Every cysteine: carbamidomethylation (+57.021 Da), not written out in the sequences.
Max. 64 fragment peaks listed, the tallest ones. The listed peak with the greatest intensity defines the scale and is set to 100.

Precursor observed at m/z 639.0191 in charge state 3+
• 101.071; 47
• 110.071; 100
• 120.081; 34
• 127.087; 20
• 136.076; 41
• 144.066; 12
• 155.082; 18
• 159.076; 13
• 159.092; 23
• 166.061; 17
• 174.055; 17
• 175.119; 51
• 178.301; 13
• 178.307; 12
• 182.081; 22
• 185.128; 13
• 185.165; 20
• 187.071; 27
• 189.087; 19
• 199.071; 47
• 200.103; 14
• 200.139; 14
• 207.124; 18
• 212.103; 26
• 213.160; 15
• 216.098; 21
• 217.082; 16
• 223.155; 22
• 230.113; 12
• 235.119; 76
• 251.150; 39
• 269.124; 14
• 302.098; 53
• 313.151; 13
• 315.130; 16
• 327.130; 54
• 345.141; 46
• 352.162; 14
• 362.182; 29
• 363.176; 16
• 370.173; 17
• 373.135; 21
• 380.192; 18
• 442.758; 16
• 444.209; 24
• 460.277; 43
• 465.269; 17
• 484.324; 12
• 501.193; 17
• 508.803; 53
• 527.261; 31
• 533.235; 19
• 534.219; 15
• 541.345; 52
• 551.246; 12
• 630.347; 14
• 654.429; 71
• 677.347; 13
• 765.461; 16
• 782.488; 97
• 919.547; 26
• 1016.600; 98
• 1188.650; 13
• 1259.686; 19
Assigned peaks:
175.119	y1 +R
484.324	y4 +PVI
541.345	y5 +G
654.429	y6 +L
782.488	y7 +Q
919.547	y8 +H
460.277	y8^2+
1016.600	y9 +P
508.803	y9^2+
1188.650	y11 +GD
1259.686	y12 +A
630.347	y12^2+
217.082	b2 +DT
345.141	b3 +Q
444.209	b4 +V
765.461	y7-NH3
199.071	b2-H2O
327.130	b3-H2O
189.087	a2
127.087	int GP-CO
155.082	int GP
185.128	int LA
185.165	int VL-CO
207.124	int PH-CO
212.103	int TQ-H2O
213.160	int VL
230.113	int TQ
235.119	int PH
363.176	int PHQ
101.071	immonium Q
110.071	immonium H
Rank 1: DTQVVLAGDPHQLGPVIR
Assignment confidence: 99%
Mods: none; Chemical formula: C84H139N25O26; Precursor error: +1.6 ppm; Organism: Scylla paramamosain; Measured neutral mass: 1914.035 Da; Order not shown by the fragments: D1-T2, V5-L6, G8-D9, P15-I17

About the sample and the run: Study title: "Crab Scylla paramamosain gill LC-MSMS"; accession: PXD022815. The specimen is from Scylla paramamosain. The proteins were cleaved with trypsin. Data were collected with HCD fragmentation on Orbitrap Fusion Lumos.